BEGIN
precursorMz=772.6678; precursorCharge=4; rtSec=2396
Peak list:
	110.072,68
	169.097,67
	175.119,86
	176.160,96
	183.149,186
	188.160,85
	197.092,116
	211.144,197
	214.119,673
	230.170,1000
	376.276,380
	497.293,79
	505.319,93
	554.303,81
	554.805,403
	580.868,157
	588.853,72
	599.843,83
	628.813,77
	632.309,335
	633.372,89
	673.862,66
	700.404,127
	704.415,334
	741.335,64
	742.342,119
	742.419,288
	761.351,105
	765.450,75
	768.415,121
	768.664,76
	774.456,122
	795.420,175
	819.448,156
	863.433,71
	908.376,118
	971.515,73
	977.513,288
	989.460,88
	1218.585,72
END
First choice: (+229.16)-GTEDEVEK(+229.16)YSESVK(+229.16)DAQEK(+229.16)
Confidence in the match: 99%
Molecular formula: C122[13C]16H223N27[15N]4O47
Theoretical neutral mass: 3086.6431 Da
Error: -0.3 ppm
From protein: Tropomyosin beta chain (Tpm2, P58774)
Location: 52-70
Measured neutral mass: 3086.642 Da
Assigned peaks:
* 230.17 = tag ion
* 376.28 = y1
* 632.31 = b4
* 704.42 = y4
* 795.42 = b15 3+
* 819.45 = y5
* 700.40 = y12 3+
* 768.42 = prec-NH3 4+
* 761.35 = b5
* 505.32 = y2
* 633.37 = y3
* 989.46 = b7
* 768.66 = prec-NH3 4+ iso1
* 588.85 = y6 2+
* 863.43 = b11 2+
* 673.86 = b8 2+

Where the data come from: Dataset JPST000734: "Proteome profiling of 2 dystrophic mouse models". Sample: Mus musculus. Sample details: strain: C57BL/6 background; material: tibialis anterior muscle; health: mixed: healthy and Duchenne muscular dystrophy models; multiplexed genotypes: wild type, mdx, mdx52 (3 mice each); fraction: IEF fraction 53. Peptides were generated by digestion with trypsin. Precursors were fragmented using HCD; instrument: Q Exactive.